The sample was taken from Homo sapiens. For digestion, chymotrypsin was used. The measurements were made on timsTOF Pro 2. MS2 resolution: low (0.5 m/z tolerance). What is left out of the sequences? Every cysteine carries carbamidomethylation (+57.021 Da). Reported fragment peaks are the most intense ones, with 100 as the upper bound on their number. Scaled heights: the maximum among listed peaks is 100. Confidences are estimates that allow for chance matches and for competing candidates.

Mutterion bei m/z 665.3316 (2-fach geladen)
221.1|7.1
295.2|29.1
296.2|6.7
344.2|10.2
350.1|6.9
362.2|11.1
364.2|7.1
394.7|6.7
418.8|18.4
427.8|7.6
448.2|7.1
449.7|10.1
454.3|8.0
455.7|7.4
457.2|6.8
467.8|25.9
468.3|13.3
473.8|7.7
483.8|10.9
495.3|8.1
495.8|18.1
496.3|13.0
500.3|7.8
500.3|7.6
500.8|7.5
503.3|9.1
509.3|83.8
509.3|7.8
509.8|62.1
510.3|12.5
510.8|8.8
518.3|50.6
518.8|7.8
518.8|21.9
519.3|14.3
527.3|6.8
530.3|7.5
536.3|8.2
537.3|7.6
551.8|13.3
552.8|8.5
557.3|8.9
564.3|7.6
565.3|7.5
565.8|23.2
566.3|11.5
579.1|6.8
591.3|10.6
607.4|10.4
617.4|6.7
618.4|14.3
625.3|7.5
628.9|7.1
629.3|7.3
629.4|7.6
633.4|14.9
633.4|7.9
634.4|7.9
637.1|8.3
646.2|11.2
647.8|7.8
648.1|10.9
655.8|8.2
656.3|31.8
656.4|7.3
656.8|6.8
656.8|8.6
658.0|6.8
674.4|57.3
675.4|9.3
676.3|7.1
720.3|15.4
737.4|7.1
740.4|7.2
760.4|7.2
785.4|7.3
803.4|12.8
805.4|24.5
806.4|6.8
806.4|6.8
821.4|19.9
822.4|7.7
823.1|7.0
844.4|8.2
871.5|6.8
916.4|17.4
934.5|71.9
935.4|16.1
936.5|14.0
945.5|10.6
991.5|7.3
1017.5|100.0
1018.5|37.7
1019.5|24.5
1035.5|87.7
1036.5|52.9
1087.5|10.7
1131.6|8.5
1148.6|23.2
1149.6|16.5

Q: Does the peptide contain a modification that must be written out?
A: No, none to report.

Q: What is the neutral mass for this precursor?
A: Neutral mass = 2 × (m/z − 1.00728) = 1328.649 Da.

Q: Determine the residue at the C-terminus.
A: Tyrosine, symbol Y.

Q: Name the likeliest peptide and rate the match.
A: TLKTTEMETIY (prob. 0.99)

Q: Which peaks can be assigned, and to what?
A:
- y2, 295.2
- y6, 785.4
- b6, 674.4
- b7, 805.4
- b8, 934.5
- b9, 1035.5
- b9++, 518.3
- b10, 1148.6
- b5-H2O, 527.3
- b8-H2O, 916.4
- b9-H2O, 1017.5
- b10-NH3, 1131.6
- b6 isotope, 675.4
- b7 isotope, 806.4
- b8 isotope, 935.4
- b9-H2O isotope, 1018.5
- b9 isotope, 1036.5
- b10 isotope, 1149.6

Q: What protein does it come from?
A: RuvB-like 2 (RUVBL2, Q9Y230), residues 162 to 172.

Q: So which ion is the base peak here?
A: m/z: 1017.5 | Ion: b9-H2O | Description: the first 9 residues (TLKTTEMET), charge 1+ after loss of water

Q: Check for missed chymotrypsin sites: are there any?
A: 1 skipped, after L2.

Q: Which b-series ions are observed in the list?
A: b6, b7, b8, b9 and b10.